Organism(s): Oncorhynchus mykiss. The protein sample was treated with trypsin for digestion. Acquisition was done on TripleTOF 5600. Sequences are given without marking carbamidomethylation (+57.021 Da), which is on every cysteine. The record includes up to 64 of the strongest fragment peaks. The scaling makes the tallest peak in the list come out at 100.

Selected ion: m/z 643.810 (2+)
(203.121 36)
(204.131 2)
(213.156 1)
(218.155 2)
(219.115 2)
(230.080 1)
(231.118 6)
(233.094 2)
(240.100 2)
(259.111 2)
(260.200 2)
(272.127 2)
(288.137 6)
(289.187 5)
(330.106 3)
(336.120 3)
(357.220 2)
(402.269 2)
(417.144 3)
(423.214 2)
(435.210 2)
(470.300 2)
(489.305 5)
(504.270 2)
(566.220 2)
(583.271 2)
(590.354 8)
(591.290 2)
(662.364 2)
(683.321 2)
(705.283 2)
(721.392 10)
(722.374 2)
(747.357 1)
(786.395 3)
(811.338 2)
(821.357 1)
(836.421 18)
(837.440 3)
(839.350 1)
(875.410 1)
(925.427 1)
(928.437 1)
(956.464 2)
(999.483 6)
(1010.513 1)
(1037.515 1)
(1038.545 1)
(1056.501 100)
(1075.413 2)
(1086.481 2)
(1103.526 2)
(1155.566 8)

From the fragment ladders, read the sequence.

At charge 2+, a precursor m/z of 643.810 gives a neutral mass of 1285.605 Da.

The y ions, taken from the C-terminus, build up from water plus a proton (19.018):
y? 289.187: +270.169 = a gap of unknown composition
y? 402.269: +113.082 = L/I
y? 489.305: +87.036 = S
y? 590.354: +101.049 = T
y? 721.392: +131.038 = M
y? 836.421: +115.029 = D
y? 999.483: +163.062 = Y
y? 1056.501: +57.018 = G
y? 1155.566: +99.065 = V
What remains between the final y ion and the whole peptide (MH+)? 131.05 = M

b-ion series, N-terminus onward, starting at 1.007 (a proton):
b2 231.118: +230.111 = a gap that could be M + V
b3 288.137: +57.019 = G
b5 566.220: +278.083 = a gap that could be D + Y, or M + M(+15.99)

Sequence with mass gaps: MVGYDMTSL<270.169>. I and L are not distinguished.

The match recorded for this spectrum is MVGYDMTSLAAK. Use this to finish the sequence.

Gap 270.169 -> AAK (270.169)
Total: 1285.605 Da calculated, 1285.605 Da from the precursor.

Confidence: almost certain
Ion assignments:
- 1056.501: y10
- 203.121: a2
- 836.421: y8
- 721.392: y7
- 590.354: y6
- 1155.566: y11
- 288.137: b3
- 231.118: b2
- 999.483: y9
- 489.305: y5
- 289.187: y3
- 336.120: int(GYD)
- 566.220: b5
- 233.094: int(MT)
- 402.269: y4